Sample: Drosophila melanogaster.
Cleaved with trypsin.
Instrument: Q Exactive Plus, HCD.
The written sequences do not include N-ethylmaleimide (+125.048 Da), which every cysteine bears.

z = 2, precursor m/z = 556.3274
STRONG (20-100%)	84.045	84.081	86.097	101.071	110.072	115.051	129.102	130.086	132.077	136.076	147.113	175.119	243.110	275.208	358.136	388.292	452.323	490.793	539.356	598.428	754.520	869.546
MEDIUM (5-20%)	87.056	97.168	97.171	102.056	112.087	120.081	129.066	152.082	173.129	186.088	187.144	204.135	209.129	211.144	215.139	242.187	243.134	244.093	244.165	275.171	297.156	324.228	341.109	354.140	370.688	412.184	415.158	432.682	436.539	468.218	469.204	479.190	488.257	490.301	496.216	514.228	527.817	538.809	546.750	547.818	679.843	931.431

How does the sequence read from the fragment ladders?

The precursor has m/z 556.3274 and charge 2+, which gives a neutral mass of 1110.640 Da.

y ladder as read from the C-terminus, with water plus a proton (19.018) as the base:
y1 147.113: +128.095 = K
y2 275.208: +128.095 = K
y3 388.292: +113.084 = L/I
y5 598.428: +210.136 = a gap that could be L/I + P
y? 754.520: +156.092 = a gap that could be R, or G + V
y? 869.546: +115.026 = D
The gap from the last y ion to the whole peptide (MH+) is 242.10, which corresponds to a gap that could be N + Q

b ions, from the N-terminus, starting at a proton (1.007):
b? 115.051: +114.044 = tentatively N, or G + G
b? 243.110: +128.059 = Q
b? 358.136: +115.026 = D
b? 415.158: +57.022 = G
b? 514.228: +99.070 = V

Combined: <gap 114.044>QDGV<gap 210.136>LKK. These steps give only the mass of each gap. Any L could be I.

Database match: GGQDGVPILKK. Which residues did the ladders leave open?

GG accounts for the 114.044 gap (calc. 114.043).
PI accounts for the 210.136 gap (calc. 210.137).
Total: 1110.640 Da calculated, 1110.640 Da from the precursor.

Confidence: almost certain
Fragment annotation: 84.045 is immonium Q-17 | 84.081 is immonium K-17 | 86.097 is immonium L/I | 87.056 is a2 | 101.071 is immonium Q | 115.051 is b2 | 129.102 is y1-18 | 130.086 is y1-17 | 147.113 is y1 | 186.088 is int(GQ) | 211.144 is int(PI) | 242.187 is int(LK) | 243.110 is b3 | 244.093 is int(QD) | 275.208 is y2 | 324.228 is int(PIL) | 341.109 is b4-17 | 358.136 is b4 | 388.292 is y3 | 415.158 is b5 | 452.323 is int(PILK) | 490.301 is y9-18^2+ | 490.793 is y9-17^2+ | 496.216 is b6-18 | 514.228 is b6 | 527.817 is y10^2+ | 547.818 is p-17^2+ | 598.428 is y5 | 754.520 is y7 | 869.546 is y8